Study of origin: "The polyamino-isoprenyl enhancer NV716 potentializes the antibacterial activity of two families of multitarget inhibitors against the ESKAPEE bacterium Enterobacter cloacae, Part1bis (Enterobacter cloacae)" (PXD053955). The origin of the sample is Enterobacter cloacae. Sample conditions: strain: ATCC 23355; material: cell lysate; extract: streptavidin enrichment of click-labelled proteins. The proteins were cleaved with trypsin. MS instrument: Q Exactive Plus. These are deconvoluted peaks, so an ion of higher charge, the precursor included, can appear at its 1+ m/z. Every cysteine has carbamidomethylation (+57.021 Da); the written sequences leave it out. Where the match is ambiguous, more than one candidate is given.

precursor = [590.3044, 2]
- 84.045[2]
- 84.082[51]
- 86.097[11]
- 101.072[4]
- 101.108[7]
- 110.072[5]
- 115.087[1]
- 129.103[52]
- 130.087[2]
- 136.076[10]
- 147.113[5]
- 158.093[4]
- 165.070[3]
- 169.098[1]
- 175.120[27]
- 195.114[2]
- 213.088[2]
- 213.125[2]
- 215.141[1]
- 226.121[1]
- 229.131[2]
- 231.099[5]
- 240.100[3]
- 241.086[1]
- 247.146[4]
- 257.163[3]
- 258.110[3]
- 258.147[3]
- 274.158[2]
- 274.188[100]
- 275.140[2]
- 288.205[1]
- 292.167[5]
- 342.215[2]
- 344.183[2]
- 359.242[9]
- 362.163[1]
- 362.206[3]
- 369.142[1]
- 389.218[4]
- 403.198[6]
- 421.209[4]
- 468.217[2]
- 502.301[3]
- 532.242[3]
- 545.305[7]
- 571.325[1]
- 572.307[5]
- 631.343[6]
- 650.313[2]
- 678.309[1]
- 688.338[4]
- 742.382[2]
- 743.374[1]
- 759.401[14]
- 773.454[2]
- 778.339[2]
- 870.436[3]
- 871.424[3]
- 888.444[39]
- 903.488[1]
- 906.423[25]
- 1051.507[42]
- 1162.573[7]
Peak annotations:
y1 +R 175.120
y2 +V 274.188
y3 +D 389.218
y4 +I 502.301
y5 +E 631.343
y6 +Q 759.401
y7 +E 888.444
y8 +Y 1051.507
b2 +KY 292.167
b3 +E 421.209
b4++ +Q 275.140
b5 +E 678.309
b7 +ID 906.423
y1-NH3 158.093
y2-NH3 257.163
y6-NH3 742.382
y7-H2O 870.436
y7-NH3 871.424
b2-H2O 274.158
b3-H2O 403.198
b4-NH3 532.242
a1 101.108
a5 650.313
int EQ-H2O 240.100
int EQ 258.110
imm(E-H2O) 84.045
imm(K-NH3) 84.082
imm(L/I) 86.097
imm(Q) 101.072
imm(Y) 136.076
Possible sequences:
1. KYEQEIDVR	0.99
Modified residues: none
Elemental formula: C51H82N14O18
Calculated monoisotopic mass: 1178.5932 Da
Mass error: +0.9 ppm
Backbone bonds with an ion: 8 of 8
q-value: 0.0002
Observed mass: 1178.594 Da
Order taken from the database: none